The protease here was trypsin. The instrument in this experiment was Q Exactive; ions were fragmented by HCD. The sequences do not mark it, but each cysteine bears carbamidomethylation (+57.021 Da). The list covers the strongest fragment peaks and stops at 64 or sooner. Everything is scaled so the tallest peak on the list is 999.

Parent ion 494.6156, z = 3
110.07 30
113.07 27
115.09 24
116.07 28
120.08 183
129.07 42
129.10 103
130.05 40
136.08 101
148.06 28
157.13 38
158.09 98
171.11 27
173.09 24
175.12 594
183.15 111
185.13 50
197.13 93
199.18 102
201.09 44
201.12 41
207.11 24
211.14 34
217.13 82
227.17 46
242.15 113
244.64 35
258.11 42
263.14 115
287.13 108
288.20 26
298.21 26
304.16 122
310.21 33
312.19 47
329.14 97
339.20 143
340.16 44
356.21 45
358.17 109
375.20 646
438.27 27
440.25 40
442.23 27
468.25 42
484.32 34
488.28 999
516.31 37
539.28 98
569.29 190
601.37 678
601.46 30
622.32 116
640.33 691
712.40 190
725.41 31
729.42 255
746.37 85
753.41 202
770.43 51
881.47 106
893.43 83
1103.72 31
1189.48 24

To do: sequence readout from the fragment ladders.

From precursor m/z 494.6156 and charge 3+, the neutral mass comes to 1480.825 Da.

Beginning at water plus a proton (19.018), read the y ions from the C-terminus:
y1 175.12: +156.10 = R
y2 304.16: +129.04 = E
y3 375.20: +71.04 = A
y4 488.28: +113.08 = L/I
y5 601.37: +113.09 = L/I
y6 729.42: +128.05 = Q
The last y ion falls 752.41 short of MH+, which corresponds to a gap (residues unknown)

The b series is read from the N-terminus and starts from a proton (1.007):
b 312.19: +311.18 = a gap (residues unknown)
b 440.25: +128.06 = Q
b 569.29: +129.04 = E
b 640.33: +71.04 = A
b 753.41: +113.08 = L/I
b 881.47: +128.06 = Q

Result: [311.18 Da]QEALQLLAER, incomplete where a mass is shown. L = Leu or Ile.

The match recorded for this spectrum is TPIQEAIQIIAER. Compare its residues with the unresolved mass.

TPI accounts for the 311.18 gap (calc. 311.185).
Peptide mass: 1480.825 Da (calculated).

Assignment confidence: firm
Ion assignments: int AI-28 at 157.13, y_1-17 at 158.09, a_2 at 171.11, int EA-28 at 173.09, y_1 at 175.12, int PI-28 at 183.15, int AI at 185.13, int II-28 at 199.18, int EA at 201.09, int PI at 211.14, int II at 227.17, int IQ at 242.15, y_4^2+ at 244.64, int QE at 258.11, y_2-17 at 287.13, int IIA at 298.21, y_2 at 304.16, b_3 at 312.19, int QEA at 329.14, int PIQ at 339.20, y_6-18^2+ at 356.21, y_3-17 at 358.17, y_3 at 375.20, b_4 at 440.25, int IQEA at 442.23, int PIQE at 468.25, y_4 at 488.28, int PIQEA at 539.28, b_5 at 569.29, y_5 at 601.37, b_6-18 at 622.32, b_6 at 640.33, y_6-17 at 712.40, a_7 at 725.41, y_6 at 729.42, b_7 at 753.41, b_8 at 881.47